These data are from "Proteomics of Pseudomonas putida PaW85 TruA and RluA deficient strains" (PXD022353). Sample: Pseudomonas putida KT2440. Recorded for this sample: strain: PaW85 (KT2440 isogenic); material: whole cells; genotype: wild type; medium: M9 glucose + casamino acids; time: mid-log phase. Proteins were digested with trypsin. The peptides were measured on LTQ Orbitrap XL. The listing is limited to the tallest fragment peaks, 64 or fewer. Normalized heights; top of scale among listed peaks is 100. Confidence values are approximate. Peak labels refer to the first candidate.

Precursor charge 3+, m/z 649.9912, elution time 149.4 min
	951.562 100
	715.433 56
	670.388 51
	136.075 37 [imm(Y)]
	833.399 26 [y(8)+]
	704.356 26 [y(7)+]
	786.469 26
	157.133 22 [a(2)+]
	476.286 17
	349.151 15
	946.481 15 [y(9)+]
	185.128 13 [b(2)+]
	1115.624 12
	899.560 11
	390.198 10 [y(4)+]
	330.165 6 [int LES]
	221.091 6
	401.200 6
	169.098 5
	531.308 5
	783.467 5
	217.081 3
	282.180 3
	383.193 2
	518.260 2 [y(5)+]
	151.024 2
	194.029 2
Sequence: LADQPNSYLLESVQGGEK
Conf.: 90%
PTMs: none; Chemical formula: C84H134N22O31; Calculated mass: 1946.9585 Da; Precursor mass error: -3.5 ppm; Explained intensity: 33%; Backbone bonds with an ion: 6 of 17; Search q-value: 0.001; Stretches of unproven order: L1-A2, D3-L9, S12-V13, G15-K18